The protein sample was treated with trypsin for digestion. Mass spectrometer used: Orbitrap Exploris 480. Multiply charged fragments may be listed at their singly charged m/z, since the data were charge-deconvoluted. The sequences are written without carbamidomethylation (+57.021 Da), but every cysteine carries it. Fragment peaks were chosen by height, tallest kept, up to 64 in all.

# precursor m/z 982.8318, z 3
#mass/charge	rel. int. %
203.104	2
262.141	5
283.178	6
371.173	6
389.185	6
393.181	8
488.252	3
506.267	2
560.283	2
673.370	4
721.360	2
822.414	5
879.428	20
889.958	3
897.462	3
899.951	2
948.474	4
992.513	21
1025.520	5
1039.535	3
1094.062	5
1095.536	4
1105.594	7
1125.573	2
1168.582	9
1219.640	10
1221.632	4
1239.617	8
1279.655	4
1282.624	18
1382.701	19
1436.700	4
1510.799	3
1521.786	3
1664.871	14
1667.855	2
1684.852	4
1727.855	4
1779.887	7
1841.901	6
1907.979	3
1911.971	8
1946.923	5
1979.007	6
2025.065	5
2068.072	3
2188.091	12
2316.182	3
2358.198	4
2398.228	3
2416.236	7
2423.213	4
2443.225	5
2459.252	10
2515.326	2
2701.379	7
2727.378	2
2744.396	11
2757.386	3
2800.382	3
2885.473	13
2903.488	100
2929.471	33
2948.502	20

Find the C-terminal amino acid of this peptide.
K, lysine.

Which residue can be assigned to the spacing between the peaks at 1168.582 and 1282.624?
That is a gap of 114.042, so it matches asparagine (N) (residue mass 114.043).

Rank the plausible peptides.
TTWVTK[Carbamyl]HAAENPGKYNILGTNTIMDK (good)

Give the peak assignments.
m/z 203.10: b2
m/z 262.14: y2
m/z 283.18: PGK internal
m/z 371.17: b3-H2O
m/z 389.19: b3
m/z 393.18: y3
m/z 488.25: b4
m/z 506.27: y4
m/z 560.28: PGKYN internal
m/z 673.37: PGKYNI internal
m/z 721.36: y6
m/z 822.41: y7
m/z 879.43: y8
m/z 889.96: y16 2+
m/z 897.46: b7
m/z 992.51: y9
m/z 1025.52: y19 2+
m/z 1039.54: b9
m/z 1094.06: y20 2+
m/z 1105.59: y10
m/z 1168.58: b10
m/z 1219.64: y11
m/z 1279.66: y23 2+
m/z 1282.62: b11
m/z 1382.70: y12
m/z 1436.70: b13
m/z 1510.80: y13
m/z 1664.87: y15
m/z 1727.86: b15
m/z 1841.90: b16
m/z 1907.98: y17
m/z 1979.01: y18
m/z 2068.07: b18
m/z 2358.20: y21
m/z 2423.21: b22-H2O
m/z 2459.25: y22
m/z 2727.38: y24-NH3
m/z 2744.40: y24
m/z 2800.38: b25